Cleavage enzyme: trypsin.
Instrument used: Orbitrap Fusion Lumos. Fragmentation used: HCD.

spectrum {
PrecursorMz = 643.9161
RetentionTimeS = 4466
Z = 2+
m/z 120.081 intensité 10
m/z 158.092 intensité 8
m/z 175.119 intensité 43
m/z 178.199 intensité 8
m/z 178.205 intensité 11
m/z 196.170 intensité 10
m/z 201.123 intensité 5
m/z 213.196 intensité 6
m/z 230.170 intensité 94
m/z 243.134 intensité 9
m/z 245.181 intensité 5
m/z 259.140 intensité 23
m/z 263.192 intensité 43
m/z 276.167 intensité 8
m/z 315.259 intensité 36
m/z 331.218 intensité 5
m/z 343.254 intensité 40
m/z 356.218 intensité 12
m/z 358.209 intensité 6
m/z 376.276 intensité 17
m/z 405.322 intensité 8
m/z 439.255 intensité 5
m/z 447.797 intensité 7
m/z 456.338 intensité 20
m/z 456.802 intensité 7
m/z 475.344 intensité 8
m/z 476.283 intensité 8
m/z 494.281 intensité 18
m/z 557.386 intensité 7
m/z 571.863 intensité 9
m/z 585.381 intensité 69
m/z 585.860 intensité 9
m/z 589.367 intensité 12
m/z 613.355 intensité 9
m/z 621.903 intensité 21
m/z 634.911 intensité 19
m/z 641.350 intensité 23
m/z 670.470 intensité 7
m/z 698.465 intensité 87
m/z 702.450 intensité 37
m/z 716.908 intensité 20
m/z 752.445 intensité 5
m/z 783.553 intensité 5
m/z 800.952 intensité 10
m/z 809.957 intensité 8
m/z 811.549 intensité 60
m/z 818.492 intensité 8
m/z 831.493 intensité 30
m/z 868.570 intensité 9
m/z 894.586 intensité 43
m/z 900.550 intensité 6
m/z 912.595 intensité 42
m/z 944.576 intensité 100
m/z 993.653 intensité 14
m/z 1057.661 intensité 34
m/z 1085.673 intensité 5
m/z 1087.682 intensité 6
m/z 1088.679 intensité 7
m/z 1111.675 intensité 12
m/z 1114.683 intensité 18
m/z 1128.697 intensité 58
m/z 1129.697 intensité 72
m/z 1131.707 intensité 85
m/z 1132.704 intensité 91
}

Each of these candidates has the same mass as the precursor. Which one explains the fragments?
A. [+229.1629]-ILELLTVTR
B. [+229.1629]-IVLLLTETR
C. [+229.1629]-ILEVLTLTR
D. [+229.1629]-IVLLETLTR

The answer is A. Count the b and y ions that match: 13 for A, 4 for B, 8 for C and 4 for D.

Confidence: 0.99
Explained peaks: 944.576 = y8, 230.170 = intact tag, 698.465 = b4, 585.381 = b3, 811.549 = b5, 894.586 = b6-H2O, 175.119 = y1, 912.595 = b6, 343.254 = b1, 702.450 = y6, 315.259 = a1, 831.493 = y7, 259.140 = y2-NH3, 456.338 = b2, 634.911 = p-H2O(2+), 993.653 = b7-H2O, 356.218 = LEL internal, 589.367 = y5, 243.134 = LE internal, 276.167 = y2, 476.283 = y4, 158.092 = y1-NH3, 557.386 = a3, 670.470 = a4, 358.209 = y3-NH3, 201.123 = TV internal, 783.553 = a5